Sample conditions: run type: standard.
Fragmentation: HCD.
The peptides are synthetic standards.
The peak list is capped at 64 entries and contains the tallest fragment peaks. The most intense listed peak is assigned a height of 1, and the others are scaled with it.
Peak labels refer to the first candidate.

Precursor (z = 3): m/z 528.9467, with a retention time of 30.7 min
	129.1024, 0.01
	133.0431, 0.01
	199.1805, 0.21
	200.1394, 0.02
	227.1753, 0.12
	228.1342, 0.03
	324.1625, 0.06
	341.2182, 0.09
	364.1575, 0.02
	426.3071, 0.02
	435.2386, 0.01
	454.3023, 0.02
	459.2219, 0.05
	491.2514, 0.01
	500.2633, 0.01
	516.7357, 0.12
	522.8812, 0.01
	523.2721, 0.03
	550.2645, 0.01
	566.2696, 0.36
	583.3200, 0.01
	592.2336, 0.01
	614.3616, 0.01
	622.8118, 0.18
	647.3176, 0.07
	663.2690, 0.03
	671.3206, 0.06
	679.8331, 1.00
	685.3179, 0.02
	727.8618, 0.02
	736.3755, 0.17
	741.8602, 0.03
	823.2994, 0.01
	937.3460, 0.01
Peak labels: 679.8331 = y12^2 | 566.2696 = y10^2 | 199.1805 = a2 | 622.8118 = y11^2 | 736.3755 = y13^2 | 227.1753 = b2 | 516.7357 = y9^2 | 341.2182 = b3 | 671.3206 = y12-NH3^2 | 459.2219 = y8^2 | 523.2721 = precursor-NH3^3 | 228.1342 = LN internal | 727.8618 = y13-NH3^2 | 200.1394 = LN-CO internal | 426.3071 = a4 | 454.3023 = b4 | 491.2514 = y13^3 | 133.0431 = imm. C(cam)
Possible sequences:
1. ILNIVDC(+57.02)TRPNGGR, probability 99%
Theoretical neutral mass: 1583.8202 Da | Precursor error: -1.2 ppm | Bond coverage: 6 of 13 | Residues the ladder does not order: C7-R14